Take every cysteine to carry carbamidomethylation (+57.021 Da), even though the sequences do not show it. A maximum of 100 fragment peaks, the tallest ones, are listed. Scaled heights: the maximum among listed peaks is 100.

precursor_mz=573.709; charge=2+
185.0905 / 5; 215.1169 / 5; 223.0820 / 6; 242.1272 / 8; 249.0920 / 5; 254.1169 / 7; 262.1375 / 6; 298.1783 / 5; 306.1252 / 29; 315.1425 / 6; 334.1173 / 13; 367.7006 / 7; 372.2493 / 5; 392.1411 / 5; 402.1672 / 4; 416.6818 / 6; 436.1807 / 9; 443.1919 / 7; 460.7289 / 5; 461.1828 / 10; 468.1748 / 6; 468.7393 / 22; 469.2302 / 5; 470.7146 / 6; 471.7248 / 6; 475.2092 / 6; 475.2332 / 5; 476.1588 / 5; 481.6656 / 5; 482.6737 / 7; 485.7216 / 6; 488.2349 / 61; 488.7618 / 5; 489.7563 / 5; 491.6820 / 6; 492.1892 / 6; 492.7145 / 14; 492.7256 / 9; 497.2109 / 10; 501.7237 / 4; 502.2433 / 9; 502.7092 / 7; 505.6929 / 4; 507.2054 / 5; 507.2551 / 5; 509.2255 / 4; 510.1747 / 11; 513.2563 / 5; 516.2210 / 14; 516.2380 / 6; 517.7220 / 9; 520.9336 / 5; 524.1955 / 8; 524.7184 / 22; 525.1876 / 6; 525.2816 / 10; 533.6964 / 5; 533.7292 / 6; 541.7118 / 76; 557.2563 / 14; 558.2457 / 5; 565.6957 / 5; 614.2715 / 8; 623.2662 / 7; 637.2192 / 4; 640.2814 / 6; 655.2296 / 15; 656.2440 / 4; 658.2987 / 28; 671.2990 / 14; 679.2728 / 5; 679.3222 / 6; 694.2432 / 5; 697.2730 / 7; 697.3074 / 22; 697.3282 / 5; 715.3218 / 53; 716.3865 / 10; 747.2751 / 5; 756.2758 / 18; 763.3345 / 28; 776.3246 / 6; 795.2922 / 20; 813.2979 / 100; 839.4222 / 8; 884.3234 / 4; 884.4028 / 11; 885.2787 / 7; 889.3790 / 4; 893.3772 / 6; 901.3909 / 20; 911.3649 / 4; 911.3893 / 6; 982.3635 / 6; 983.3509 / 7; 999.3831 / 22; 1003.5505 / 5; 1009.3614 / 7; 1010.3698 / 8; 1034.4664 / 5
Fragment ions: 262.1375 [y2]; 488.2349 [y4]; 655.2296 [y5]; 756.2758 [y6]; 813.2979 [y7]; 999.3831 [y8]; 334.1173 [b2]; 492.1892 [b4]; 885.2787 [b7]; 557.2563 [y5-H3PO4]; 637.2192 [y5-H2O]; 658.2987 [y6-H3PO4]; 715.3218 [y7-H3PO4]; 795.2922 [y7-H2O]; 901.3909 [y8-H3PO4]; 491.6820 [y8-NH3²⁺]; 306.1252 [a2]; 524.7184 [parent-H3PO4²⁺]; 541.7118 [parent-CH4SO²⁺]
Best match: M[+15.9949]WGTS[+79.9663]PEDK 99%
Modifications: oxidation on M1 and phosphorylation on S5
Chemical formula: C45H68N11O20PS
Theoretical neutral mass: 1145.4100 Da
Share of listed intensity explained: 47%
Cleavages seen: 6 of 8
Species: Homo sapiens
Neutral mass: 1145.403 Da

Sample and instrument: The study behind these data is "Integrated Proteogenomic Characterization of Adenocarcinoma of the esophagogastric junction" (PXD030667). The sample is from Homo sapiens. Cleaved with trypsin. Data acquired on autoflex.